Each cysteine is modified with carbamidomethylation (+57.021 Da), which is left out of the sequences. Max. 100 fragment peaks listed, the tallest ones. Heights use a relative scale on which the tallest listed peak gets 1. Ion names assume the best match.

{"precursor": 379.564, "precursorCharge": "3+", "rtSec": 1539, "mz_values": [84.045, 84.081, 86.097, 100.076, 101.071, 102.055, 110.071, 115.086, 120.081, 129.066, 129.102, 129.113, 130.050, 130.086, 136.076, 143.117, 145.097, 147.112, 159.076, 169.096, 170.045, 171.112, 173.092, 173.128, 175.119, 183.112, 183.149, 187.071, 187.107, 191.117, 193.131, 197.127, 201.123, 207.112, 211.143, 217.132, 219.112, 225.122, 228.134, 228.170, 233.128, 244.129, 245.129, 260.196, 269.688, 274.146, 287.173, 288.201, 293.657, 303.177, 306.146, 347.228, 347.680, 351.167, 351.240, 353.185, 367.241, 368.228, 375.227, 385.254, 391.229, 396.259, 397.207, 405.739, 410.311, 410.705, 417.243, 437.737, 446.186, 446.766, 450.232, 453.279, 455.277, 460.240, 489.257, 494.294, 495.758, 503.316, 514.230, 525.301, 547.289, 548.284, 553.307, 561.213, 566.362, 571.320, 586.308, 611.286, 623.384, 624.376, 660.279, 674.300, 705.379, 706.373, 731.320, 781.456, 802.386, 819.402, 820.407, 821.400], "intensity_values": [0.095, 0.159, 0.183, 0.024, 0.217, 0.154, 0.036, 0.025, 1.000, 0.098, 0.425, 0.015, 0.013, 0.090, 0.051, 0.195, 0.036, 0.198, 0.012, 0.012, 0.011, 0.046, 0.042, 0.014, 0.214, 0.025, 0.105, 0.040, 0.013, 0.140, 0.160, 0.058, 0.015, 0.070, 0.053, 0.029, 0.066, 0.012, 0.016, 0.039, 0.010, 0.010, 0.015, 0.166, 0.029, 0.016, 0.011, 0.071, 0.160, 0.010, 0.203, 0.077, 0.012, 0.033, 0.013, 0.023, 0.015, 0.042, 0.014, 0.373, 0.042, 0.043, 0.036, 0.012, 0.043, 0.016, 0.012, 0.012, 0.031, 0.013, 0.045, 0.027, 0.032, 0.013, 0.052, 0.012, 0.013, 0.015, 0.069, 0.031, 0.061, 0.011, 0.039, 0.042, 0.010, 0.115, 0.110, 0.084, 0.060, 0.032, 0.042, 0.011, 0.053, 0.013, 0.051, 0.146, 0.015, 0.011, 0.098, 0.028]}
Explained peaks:
* 175.119 = y1 +R
* 288.201 = y2 +I
* 385.254 = y3 +P
* 193.131 = y3^2
* 571.320 = y5 +GE
* 781.456 = y7 +PI
* 391.229 = y7^2
* 455.277 = y8^2 +K
* 129.066 = b2 +GA
* 228.134 = b3 +V
* 453.279 = b5 +KP
* 566.362 = b6 +I
* 623.384 = b7 +G
* 367.241 = y3-H2O
* 368.228 = y3-NH3
* 553.307 = y5-H2O
* 446.766 = y8-NH3^2
* 101.071 = a2
* 396.259 = internal AVKP
* 397.207 = internal PIGE
* 84.045 = imm E-H2O
* 84.081 = imm K-NH3
* 86.097 = imm L/I
* 102.055 = imm E
* 129.113 = imm R
First choice: GAVKPIGEPIR
Reliability: 99%
Mods: none
Formula: C51H89N15O14
Cleavages seen: 9 of 10
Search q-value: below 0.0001
Source protein: RING-type E3 ubiquitin transferase (100114179, A0A7M7G0V8)
Taxon: Nasonia vitripennis
Order not fixed by the main ion series: G1-A2

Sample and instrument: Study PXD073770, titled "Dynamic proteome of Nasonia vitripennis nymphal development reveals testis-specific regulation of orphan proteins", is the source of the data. The sample was prepared from Nasonia vitripennis. Digest: trypsin. Measured on Q Exactive HF.